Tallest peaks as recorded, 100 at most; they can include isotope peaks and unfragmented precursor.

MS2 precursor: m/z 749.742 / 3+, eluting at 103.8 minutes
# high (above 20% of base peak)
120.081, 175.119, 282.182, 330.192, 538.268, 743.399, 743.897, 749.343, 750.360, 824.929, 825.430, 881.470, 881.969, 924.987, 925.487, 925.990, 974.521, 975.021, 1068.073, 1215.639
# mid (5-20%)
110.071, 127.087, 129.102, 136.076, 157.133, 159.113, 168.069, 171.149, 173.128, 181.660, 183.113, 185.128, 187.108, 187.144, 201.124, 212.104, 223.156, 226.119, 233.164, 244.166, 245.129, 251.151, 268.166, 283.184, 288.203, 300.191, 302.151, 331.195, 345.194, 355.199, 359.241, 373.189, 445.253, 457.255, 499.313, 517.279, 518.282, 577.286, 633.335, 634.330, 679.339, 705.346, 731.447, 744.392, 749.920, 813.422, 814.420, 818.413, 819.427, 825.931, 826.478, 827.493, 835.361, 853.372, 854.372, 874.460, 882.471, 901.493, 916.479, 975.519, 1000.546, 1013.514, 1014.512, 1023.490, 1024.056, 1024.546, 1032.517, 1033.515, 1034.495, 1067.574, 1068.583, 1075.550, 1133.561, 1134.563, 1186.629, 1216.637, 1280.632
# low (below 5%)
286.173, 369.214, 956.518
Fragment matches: y1 +R = 175.119, y2 +L = 288.203, y3 +A = 359.241, y7 = 826.478, y10 +PYE = 1215.639, y13++ +GGR = 743.399, y14++ +Y = 824.929, y15++ +I = 881.470, y16++ +S = 924.987, y17++ +V = 974.521, y18++ +V = 1024.056, y19++ +S = 1067.574, b2 +LS = 201.124, b3 +V = 300.191, y16-NH3++ = 916.479, b2-H2O = 183.113, b3-H2O = 282.182, a2 = 173.128, int(AL-CO) = 157.133, int(SV-CO) = 159.113, int(AL) = 185.128, int(SV) = 187.108, int(PQ) = 226.119, immonium Y = 136.076, b3-H2O isotope = 283.184, y13++ isotope = 743.897, y13++ 2nd isotope = 744.392, y14++ isotope = 825.430, y14++ 2nd isotope = 825.931, y15++ isotope = 881.969, y15++ 2nd isotope = 882.471, y16++ isotope = 925.487, y16++ 2nd isotope = 925.990, y17++ isotope = 975.021, y17++ 2nd isotope = 975.519, y19++ isotope = 1068.073, y19++ 2nd isotope = 1068.583, y10 isotope = 1216.637
Putative IDs: {"LSVVSIYGGRPYEPQIEALR": "99%"}
Modified residues: none
Elemental formula: C102H163N27O30
Calculated monoisotopic mass: 2246.2059 Da
Observed mass: 2246.204 Da
Order taken from the database: G8-R10, P11-E13, P14-E17

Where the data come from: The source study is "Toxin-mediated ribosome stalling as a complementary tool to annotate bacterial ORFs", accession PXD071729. In terms of species, the sample is from Mycobacterium tuberculosis H37Rv. Digestion was done with trypsin. Tandem mass spectra were obtained on Orbitrap Eclipse.